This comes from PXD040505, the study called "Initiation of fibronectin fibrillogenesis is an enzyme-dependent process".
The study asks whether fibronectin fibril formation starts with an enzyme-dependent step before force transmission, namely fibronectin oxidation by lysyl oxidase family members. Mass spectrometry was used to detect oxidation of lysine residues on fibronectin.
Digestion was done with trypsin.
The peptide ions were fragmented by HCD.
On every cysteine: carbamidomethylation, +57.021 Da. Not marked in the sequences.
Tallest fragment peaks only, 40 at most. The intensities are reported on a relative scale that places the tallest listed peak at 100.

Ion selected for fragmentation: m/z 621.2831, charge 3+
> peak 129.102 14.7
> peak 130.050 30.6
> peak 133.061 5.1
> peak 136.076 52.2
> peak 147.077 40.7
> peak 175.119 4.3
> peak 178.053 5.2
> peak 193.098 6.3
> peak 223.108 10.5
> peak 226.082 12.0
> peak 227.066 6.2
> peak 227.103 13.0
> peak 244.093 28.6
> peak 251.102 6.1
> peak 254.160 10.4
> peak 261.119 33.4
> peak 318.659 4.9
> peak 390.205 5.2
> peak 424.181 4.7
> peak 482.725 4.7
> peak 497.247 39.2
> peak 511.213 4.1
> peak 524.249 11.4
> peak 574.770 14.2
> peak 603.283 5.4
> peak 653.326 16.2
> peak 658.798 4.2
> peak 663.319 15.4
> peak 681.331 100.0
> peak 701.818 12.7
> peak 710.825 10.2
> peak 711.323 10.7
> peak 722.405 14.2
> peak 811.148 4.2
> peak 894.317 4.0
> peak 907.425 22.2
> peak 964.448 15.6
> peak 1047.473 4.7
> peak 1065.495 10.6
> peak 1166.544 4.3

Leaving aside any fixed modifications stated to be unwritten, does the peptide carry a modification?
No, none to report.

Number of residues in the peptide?
The peptide is 18 residues long.

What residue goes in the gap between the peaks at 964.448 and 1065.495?
Spacing 101.047 -> threonine (T), residue mass 101.048.

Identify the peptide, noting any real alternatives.
RPGGEPSPEGTTGQSYNQ
Confidence: near certain

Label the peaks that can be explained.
[(147.077, "y1"), (261.119, "y2"), (424.181, "y3"), (511.213, "y4"), (254.160, "b2"), (497.247, "b5"), (681.331, "b7"), (907.425, "b9"), (964.448, "b10"), (482.725, "b10++"), (1065.495, "b11"), (1166.544, "b12"), (130.050, "y1-NH3"), (244.093, "y2-NH3"), (663.319, "b7-H2O"), (524.249, "b11-H2O++"), (574.770, "b12-H2O++"), (603.283, "b13-H2O++"), (710.825, "b15-H2O++"), (711.323, "b15-NH3++"), (223.108, "int SY-CO"), (227.103, "int EP"), (251.102, "int SY"), (136.076, "immonium Y")]

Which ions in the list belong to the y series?
y1, y2, y3 and y4.

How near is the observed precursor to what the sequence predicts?
From the calculated m/z, 621.2819, an error of +2.0 ppm follows.